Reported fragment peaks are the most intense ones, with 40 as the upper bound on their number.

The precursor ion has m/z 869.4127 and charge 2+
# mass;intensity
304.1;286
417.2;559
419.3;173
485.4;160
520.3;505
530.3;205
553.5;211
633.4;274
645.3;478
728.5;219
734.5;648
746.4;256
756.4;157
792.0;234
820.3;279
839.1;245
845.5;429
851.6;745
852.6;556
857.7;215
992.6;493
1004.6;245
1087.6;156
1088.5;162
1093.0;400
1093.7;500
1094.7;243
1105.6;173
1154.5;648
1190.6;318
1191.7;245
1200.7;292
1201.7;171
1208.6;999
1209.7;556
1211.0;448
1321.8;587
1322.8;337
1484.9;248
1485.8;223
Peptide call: [Delta:H(2)C(2)]-LNYLDTEETLTDER (strong, 85%) or something else (very weak, 15%)
Precursor mass error: +0.2 ppm
Intensity explained: 62%
Precursor neutral mass: 1736.811 Da
Residues whose order the peaks leave open: L1-N2, E13-R14
Fragment matches:
- 1208.6: y10
- 734.5: y6
- 1321.8: y11
- 417.2: b3
- 1209.7: y10 isotope
- 520.3: y4
- 1093.7: y9
- 992.6: y8
- 645.3: b5
- 1322.8: y11 isotope
- 1200.7: b10-H2O
- 304.1: y2
- 633.4: y5
- 746.4: b6
- 1484.9: y12
- 1004.6: b8
- 1094.7: y9 isotope
- 1485.8: y12 isotope
- 728.5: b6-H2O
- 530.3: b4
- 1105.6: b9
- 419.3: y3
- 1088.5: b9-NH3
- 1087.6: b9-H2O

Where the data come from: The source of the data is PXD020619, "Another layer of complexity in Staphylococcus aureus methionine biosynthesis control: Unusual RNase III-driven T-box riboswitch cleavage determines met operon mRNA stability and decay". Taxon: Staphylococcus aureus subsp. aureus str. Newman. Sample details: strain: Newman; material: cells; medium: chemically defined medium without methionine; treatment: methionine addition after methionine deprivation; dose: 10 mM methionine. The proteins underwent trypsin digestion. The fragment scans are low resolution (about ±0.5 m/z).